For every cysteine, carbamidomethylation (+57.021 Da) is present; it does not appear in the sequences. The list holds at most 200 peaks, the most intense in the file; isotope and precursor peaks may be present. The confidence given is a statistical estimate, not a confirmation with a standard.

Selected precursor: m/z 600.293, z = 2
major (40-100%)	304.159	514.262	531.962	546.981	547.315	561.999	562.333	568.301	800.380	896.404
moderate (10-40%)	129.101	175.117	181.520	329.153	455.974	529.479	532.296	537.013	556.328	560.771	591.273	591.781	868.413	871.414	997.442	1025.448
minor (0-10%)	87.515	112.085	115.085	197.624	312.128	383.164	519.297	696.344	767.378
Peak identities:
- 175.117: y1 +R
- 304.159: y2 +E
- 800.380: y7
- 871.414: y8 +A
- 514.262: y9 2+ +R
- 329.153: b3 +GDR
- 696.344: b7
- 767.378: b8 +A
- 896.404: b9 +E
- 1025.448: b10 +E
- 312.128: b3-NH3
- 383.164: b4-NH3
- 868.413: a9
- 591.273: parent-H2O 2+
- 591.781: parent-NH3 2+
- 112.085: immonium R-NH3
Putative peptide: GDRAPAQAEER 0.99
Modifications: none
Share of listed intensity explained: 45%
Bonds covered: 7 of 10
Protein's organism: Toxoplasma gondii
Neutral mass: 1198.571 Da
Residues whose order the peaks leave open: G1-D2, P5-Q7

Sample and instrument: The sample derives from Toxoplasma gondii ME49. Sample conditions: strain: ME49; extract: in-gel tryptic digest. The sample was digested using trypsin. The measurements were made on Orbitrap Eclipse.